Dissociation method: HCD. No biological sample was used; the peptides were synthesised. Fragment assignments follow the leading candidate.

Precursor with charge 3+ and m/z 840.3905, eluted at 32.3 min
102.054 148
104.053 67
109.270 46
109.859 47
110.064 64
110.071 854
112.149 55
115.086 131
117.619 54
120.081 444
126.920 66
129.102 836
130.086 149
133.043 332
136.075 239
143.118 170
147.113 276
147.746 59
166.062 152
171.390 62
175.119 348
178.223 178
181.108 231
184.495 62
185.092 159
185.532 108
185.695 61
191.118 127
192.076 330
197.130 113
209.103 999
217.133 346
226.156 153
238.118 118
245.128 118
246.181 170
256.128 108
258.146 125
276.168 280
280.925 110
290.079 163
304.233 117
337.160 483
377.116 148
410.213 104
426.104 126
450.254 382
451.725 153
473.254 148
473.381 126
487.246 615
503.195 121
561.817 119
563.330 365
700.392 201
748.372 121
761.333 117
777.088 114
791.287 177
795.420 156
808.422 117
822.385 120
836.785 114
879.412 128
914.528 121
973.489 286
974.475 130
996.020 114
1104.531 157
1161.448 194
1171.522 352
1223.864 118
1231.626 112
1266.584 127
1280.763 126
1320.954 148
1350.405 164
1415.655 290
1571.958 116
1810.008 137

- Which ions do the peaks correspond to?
  y1 at 147.113, y2 at 246.181, y3 2+ at 197.130, y7 at 795.420, y10 at 1171.522, y12 at 1415.655, b2 at 209.103, b3 at 337.160, b4 at 450.254, b5 at 563.330, b6 at 700.392, b9 at 973.489, b9 2+ at 487.246, b10 at 1104.531, y1-H2O at 129.102, y1-NH3 at 130.086, a2 at 181.108, PF-CO internal at 217.133, PF internal at 245.128, C[+57.0215]E internal at 290.079, SC[+57.0215]E internal at 377.116, Imm-E at 102.054, Imm-M at 104.053, Imm-H at 110.071, Imm-F at 120.081, Imm-C(cam) at 133.043

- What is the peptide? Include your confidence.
  AHQLLHSGEMPFSC[+57.0215]EC[+57.0215]GKGFVK
Certainty: 0.99
Lower-ranked matches: none close